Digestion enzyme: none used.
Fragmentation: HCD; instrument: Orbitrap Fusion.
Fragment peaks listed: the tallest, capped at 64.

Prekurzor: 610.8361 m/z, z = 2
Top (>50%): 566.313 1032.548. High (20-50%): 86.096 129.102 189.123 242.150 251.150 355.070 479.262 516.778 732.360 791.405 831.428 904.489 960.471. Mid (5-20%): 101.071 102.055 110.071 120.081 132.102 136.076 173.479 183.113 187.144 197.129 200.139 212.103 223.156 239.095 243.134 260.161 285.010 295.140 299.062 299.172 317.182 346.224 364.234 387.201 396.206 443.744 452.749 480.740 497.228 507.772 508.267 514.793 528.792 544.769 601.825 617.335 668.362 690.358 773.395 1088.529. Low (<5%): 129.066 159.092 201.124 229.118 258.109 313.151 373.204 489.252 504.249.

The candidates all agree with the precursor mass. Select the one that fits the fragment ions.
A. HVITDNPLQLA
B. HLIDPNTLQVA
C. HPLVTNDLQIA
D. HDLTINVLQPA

B = HLIDPNTLQVA.

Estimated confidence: 99%
Peak labels:
* 566.313 = b10^2+
* 1032.548 = b9
* 904.489 = b8
* 479.262 = b4
* 791.405 = b7
* 516.778 = b9^2+
* 86.096 = Imm-L/I
* 189.123 = y2
* 251.150 = b2
* 242.150 = int LQ
* 773.395 = b7-18
* 690.358 = b6
* 452.749 = b8^2+
* 387.201 = b7-18^2+
* 110.071 = Imm-H
* 101.071 = Imm-Q
* 223.156 = a2
* 317.182 = y3
* 396.206 = b7^2+
* 443.744 = b8-18^2+
* 346.224 = b3-18
* 299.172 = y3-18
* 601.825 = parent-18^2+
* 295.140 = int PNT-18
* 364.234 = b3
* 507.772 = b9-18^2+
* 212.103 = int PN
* 508.267 = b9-17^2+
* 313.151 = int PNT
* 229.118 = int ID
* 201.124 = int ID-28